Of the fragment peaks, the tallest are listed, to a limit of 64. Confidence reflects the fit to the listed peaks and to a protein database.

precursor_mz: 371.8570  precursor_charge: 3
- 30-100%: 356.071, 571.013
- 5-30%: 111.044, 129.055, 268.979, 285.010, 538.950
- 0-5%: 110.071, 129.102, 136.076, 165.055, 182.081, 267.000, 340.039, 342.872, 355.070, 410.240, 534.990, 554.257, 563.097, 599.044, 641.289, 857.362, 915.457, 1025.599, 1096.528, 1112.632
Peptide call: KKSESSREY
How sure: 90%
Modifications: none | Formula: C46H76N14O18 | Calculated mass: 1112.5462 Da | Bonds covered: 4 of 8 | Protein: Chromodomain-helicase-DNA-binding protein 7 (CHD7, Q9P2D1) | Position in protein: 954-962 | Protein's organism: Homo sapiens | Measured neutral mass: 1112.549 Da | Residues whose order the peaks leave open: S3-E4, S6-E8
Peaks accounted for:
- y1, 182.081
- y4, 554.257
- y5, 641.289
- y7, 857.362
- b2²⁺, 129.102
- b8-NH3, 915.457
- immonium Y, 136.076

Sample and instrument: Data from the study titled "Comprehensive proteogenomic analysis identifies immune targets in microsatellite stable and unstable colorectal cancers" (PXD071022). Species sampled: Homo sapiens. Experimental condition: material: primary tumor tissue (colon); clinical group: colorectal adenocarcinoma; extract: HLA class I peptides (W6/32 immunoprecipitation). Which protease was used? None; the peptides were measured undigested. The instrument in this experiment was Orbitrap Ascend.